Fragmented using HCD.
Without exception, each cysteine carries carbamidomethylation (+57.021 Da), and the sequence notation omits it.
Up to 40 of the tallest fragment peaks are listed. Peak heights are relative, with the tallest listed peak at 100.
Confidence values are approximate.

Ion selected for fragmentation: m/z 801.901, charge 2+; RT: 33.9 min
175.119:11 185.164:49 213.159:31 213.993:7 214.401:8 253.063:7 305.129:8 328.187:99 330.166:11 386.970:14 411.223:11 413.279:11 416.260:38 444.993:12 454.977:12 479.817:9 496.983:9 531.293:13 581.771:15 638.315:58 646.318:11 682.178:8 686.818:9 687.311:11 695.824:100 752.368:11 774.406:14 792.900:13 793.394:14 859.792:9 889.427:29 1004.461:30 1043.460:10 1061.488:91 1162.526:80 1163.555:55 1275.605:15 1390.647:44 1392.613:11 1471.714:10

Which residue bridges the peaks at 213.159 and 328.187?
Here the gap is 115.028, a match for aspartate (D) with its residue mass of 115.027.

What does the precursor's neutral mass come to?
1601.787 Da, from (m/z − 1.00728) × 2.

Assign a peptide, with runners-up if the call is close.
VIDLTGDDKDDLQR 99%

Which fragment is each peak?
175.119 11 y1
185.164 49 a2
213.159 31 b2
213.993 7 ?
214.401 8 ?
253.063 7 ?
305.129 8 ?
328.187 99 b3
330.166 11 int. DLT
386.970 14 ?
411.223 11 ?
413.279 11 ?
416.260 38 y3
444.993 12 ?
454.977 12 ?
479.817 9 ?
496.983 9 ?
531.293 13 y4
581.771 15 y10^2
638.315 58 y11^2
646.318 11 y5
682.178 8 ?
686.818 9 y12-H2O^2
687.311 11 y12-NH3^2
695.824 100 y12^2
752.368 11 y13^2
774.406 14 y6
792.900 13 prec-H2O^2
793.394 14 prec-NH3^2
859.792 9 ?
889.427 29 y7
1004.461 30 y8
1043.460 10 y9-H2O
1061.488 91 y9
1162.526 80 y10
1163.555 55 ?
1275.605 15 y11
1390.647 44 y12
1392.613 11 ?
1471.714 10 ?